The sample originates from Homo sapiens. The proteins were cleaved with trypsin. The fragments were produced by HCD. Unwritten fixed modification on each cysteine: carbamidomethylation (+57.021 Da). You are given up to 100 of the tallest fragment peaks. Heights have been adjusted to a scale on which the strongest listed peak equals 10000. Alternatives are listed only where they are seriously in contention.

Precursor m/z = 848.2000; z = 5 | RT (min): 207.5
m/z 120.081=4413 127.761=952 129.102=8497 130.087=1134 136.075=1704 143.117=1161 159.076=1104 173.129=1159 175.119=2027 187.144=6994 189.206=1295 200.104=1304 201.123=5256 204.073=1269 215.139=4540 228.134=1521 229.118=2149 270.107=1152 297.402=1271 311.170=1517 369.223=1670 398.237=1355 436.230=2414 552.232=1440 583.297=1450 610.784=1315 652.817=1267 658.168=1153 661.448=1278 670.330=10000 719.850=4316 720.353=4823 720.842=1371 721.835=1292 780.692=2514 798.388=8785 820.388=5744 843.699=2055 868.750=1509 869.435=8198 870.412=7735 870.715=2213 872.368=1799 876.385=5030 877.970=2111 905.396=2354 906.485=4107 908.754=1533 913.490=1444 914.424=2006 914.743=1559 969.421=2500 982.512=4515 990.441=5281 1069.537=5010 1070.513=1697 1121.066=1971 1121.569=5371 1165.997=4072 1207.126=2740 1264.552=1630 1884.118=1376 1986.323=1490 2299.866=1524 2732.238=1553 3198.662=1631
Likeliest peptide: KLPREEEEEEEDDDEEEKAPVTLLDAQSLAQSFFNR as its M+1 isotope - 85%
Monoisotopic mass: 4234.9666 Da
Bond coverage: 10 of 35
From protein: Protein phosphatase 1F (PPM1F, P49593)
Position in protein: 97-132
Species: Homo sapiens
Measured neutral mass: 4235.964 Da (M+1 peak)
Order not fixed by the main ion series: K1-D14, E15-T22, L23-Q27, F34-N35
Identified fragments:
175.119  y1
436.230  y3
583.297  y4
670.330  y5
798.388  y6
869.435  y7
982.512  y8
1069.537  y9
872.368  b14++
876.385  b22+++
120.081  immonium F